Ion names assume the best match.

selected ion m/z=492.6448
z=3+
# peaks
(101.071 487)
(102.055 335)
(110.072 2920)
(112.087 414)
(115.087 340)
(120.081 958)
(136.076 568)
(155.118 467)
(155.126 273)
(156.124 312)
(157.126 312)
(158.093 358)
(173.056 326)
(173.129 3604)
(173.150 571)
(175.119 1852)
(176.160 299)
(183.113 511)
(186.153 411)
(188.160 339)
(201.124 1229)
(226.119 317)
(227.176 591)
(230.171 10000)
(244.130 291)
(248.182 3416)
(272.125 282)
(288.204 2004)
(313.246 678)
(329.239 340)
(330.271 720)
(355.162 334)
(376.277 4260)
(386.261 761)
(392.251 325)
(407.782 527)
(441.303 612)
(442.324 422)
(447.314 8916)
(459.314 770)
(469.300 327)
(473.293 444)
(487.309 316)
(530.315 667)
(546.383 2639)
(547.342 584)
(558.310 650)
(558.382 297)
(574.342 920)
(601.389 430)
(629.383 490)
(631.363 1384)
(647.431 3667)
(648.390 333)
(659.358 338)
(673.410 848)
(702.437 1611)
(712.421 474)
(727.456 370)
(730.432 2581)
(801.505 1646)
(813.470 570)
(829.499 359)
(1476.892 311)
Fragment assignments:
* 173.129 = a2
* 183.113 = b2-H2O
* 201.124 = b2
* 230.171 = tag ion
* 272.125 = internal DGV
* 376.277 = y1
* 447.314 = y2
* 530.315 = internal K[+229.1629]DG
* 546.383 = y3
* 558.382 = b3
* 574.342 = internal TK[+229.1629]D
* 629.383 = internal K[+229.1629]DGV
* 631.363 = internal TK[+229.1629]DG
* 647.431 = y4
* 673.410 = b4
* 702.437 = a5
* 712.421 = b5-H2O
* 730.432 = b5
* 801.505 = a6
* 829.499 = b6
Leading candidate: VTK[+229.1629]DGVTVAK[+229.1629]
Confidence: 99%
Modifications: a TMT 6/10/11-plex tag on K3 and a TMT 6/10/11-plex tag on K10
Precursor error: +0.1 ppm
Matched intensity: 62%
Bonds covered: 8 of 9
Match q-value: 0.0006
From protein: 60 kDa heat shock protein, mitochondrial (HSPD1, P10809)
Location: 73-82
Observed mass: 1474.913 Da
Order not shown by the fragments: V1-T2

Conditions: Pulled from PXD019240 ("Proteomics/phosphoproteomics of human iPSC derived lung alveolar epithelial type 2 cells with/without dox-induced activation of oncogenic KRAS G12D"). Taxon: Homo sapiens. The sample: strain: iPSC line with NKX2-1 GFP and SFTPC tdTomato reporters; material: iPSC-derived alveolar epithelial type 2 cells; genotype: doxycycline-inducible KRAS G12D in AAVS1; extract: whole proteome; tmt mix: doxycycline vs vehicle. The proteins had been digested by trypsin. The measurements were made on Q Exactive HF-X. Where isotope peaks gave a fragment's charge, it was converted to its singly charged m/z.